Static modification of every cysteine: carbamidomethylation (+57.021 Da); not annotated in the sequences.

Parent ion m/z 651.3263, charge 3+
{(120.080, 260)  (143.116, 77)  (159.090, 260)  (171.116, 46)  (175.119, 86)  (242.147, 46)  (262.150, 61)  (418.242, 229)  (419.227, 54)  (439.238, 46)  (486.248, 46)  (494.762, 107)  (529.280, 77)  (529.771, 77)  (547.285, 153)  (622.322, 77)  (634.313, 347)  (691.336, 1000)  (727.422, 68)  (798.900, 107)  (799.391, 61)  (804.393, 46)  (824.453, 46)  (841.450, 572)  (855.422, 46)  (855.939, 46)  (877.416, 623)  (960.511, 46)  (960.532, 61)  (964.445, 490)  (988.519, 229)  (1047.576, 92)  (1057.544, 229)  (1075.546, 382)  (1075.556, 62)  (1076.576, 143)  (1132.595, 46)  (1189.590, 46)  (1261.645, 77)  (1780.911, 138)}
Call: ALRLDTGNFSWGSEGVSR (fairly high); else ALRVETGNFSWGSEGVSR (very low)
Chemical formula: C84H130N26O28 | Explained intensity: 78% | Bond coverage: 11 of 17 | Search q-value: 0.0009 | Order not shown by the fragments: A1-R3, L4-G7, G15-V16
Annotated peaks, assuming the first: F immonium at 120.080; W immonium at 159.090; b3(2+) at 171.116; y1 at 175.119; y2 at 262.150; y4 at 418.242; b9-NH3(2+) at 486.248; b9(2+) at 494.762; y5-H2O at 529.280; b10-NH3(2+) at 529.771; y5 at 547.285; b11-H2O(2+) at 622.322; y6 at 634.313; y7 at 691.336; b7 at 727.422; b8 at 841.450; y8 at 877.416; a9 at 960.532; y9 at 964.445; b9 at 988.519; b10-H2O at 1057.544; b10 at 1075.556; b11 at 1261.645

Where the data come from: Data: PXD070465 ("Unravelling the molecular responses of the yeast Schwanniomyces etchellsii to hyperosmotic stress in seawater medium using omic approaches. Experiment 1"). The sample: organism: Schwanniomyces etchellsii; strain: CECT 11406; material: yeast cells. Peptides were generated by digestion with trypsin. Instrument of acquisition: TripleTOF 6600+.